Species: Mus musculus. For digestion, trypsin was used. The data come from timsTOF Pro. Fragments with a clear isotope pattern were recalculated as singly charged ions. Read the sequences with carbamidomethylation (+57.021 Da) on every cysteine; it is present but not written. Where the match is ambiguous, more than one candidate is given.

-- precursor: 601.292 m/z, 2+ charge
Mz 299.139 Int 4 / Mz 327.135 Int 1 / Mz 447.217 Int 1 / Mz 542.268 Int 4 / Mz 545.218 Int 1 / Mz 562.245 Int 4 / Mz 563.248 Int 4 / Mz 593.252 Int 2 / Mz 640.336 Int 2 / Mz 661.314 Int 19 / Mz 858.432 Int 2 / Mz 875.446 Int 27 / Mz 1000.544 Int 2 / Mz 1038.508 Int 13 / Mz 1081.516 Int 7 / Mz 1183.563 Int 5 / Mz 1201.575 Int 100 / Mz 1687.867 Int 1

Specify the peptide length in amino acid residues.
It contains 9 residues.

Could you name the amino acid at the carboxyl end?
Lysine, K.

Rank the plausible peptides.
YYK[hydroxyisobutyryl]VDENGK (90%)

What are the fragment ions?
447.217 [y4], 562.245 [y5], 661.314 [y6], 875.446 [y7], 1038.508 [y8], 327.135 [b2], 640.336 [b4], 545.218 [y5-NH3], 858.432 [y7-NH3], 299.139 [a2], 1201.575 [precursor]

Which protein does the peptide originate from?
Ubiquitin-ribosomal protein eS31 fusion protein (Rps27a, P62983), residues 105 to 113.

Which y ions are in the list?
y4, y5, y6, y7 and y8.

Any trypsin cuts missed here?
None present.